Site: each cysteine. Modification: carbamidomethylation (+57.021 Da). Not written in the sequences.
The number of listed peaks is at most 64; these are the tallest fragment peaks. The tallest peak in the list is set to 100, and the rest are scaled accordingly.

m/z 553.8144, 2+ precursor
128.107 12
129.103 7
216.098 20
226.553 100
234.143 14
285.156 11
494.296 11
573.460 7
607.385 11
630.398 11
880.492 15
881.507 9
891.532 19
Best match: SQGNIIFLSK
Reliability: 90%
Modifications: none | Molecular formula: C50H83N13O15 | Calculated monoisotopic mass: 1105.6132 Da | Precursor mass error: +1.0 ppm | Share of listed intensity explained: 38% | Cleavages seen: 4 of 9 | Protein match: Outer membrane protein assembly factor BamB, contains PQQ-like beta-propeller repeat (SAMN02745226_00208, A0A1M7RVC9) | Protein positions: 57-66 | Neutral mass: 1105.614 Da | Stretches of unproven order: S1-Q2, G3-I5, F7-L8, S9-K10
What each peak is: 129.103 y1-18, 216.098 b2, 234.143 y2, 285.156 internal-GNI, 494.296 y4, 607.385 y5, 891.532 y8

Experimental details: The sample was obtained from Fervidobacterium gondwanense DSM 13020. Conditions of this sample: strain: DSM 13020; genome: CP126501. For digestion, trypsin was used. Acquisition instrument: Orbitrap Exploris 480.